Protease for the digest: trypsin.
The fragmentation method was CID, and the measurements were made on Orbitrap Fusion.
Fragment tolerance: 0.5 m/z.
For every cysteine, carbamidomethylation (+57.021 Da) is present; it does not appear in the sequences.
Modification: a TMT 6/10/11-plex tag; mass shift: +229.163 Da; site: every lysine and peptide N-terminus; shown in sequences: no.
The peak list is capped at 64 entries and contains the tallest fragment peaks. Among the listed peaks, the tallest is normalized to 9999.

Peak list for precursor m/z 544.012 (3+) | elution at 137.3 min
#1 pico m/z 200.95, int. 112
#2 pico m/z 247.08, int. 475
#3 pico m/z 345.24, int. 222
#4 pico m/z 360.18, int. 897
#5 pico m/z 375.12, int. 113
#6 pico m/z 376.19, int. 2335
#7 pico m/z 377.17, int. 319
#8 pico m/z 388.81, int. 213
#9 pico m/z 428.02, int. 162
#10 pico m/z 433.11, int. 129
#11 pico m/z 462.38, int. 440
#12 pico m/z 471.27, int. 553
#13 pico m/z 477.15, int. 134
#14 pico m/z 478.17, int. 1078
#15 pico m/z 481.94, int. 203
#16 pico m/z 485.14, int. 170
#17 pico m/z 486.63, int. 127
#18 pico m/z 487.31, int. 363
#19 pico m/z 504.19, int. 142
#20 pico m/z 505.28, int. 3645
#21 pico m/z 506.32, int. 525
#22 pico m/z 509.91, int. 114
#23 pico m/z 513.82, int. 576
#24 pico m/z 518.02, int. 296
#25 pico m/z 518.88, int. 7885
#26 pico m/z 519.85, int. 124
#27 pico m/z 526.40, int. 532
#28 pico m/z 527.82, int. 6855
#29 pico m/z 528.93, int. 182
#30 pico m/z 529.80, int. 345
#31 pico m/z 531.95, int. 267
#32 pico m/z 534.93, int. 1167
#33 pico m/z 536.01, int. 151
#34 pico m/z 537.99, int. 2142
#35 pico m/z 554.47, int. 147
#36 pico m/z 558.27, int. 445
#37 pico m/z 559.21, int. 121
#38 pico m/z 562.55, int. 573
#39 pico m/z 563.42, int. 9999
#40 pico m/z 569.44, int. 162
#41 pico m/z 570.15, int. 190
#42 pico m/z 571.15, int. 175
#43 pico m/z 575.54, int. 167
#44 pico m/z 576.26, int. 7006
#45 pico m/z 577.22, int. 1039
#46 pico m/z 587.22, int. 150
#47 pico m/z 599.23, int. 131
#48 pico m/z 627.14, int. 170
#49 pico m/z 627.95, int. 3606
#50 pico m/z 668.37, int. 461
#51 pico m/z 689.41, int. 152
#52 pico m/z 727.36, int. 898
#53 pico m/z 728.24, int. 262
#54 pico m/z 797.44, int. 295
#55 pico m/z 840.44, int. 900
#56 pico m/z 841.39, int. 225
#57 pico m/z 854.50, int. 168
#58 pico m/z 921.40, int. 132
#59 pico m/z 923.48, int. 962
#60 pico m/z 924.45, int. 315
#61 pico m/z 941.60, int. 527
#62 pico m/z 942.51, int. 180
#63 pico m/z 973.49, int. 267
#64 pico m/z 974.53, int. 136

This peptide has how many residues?
11 residues long.

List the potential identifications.
LLLVEGSIAEK (very high)

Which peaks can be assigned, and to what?
345.24  y4 2+
376.19  y1
377.17  y1 iso1
388.81  y5 2+
462.38  b7-H2O 2+
471.27  b7 2+
481.94  y7 2+
487.31  y2-H2O
505.28  y2
506.32  y2 iso1
518.88  b8-H2O 2+
527.82  b8 2+
537.99  precursor-H2O 3+
558.27  y3-H2O
559.21  y3-H2O iso1
563.42  b9 2+
576.26  y3
577.22  y3 iso1
627.95  b10 2+
668.37  b4
797.44  b5
854.50  b6
923.48  b7-H2O
924.45  b7-H2O iso1
941.60  b7
942.51  b7 iso1

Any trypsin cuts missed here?
It has none.

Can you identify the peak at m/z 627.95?
The identity of the m/z 627.95 peak is b10 2+: the first 10 residues (LLLVEGSIAE), charge 2+.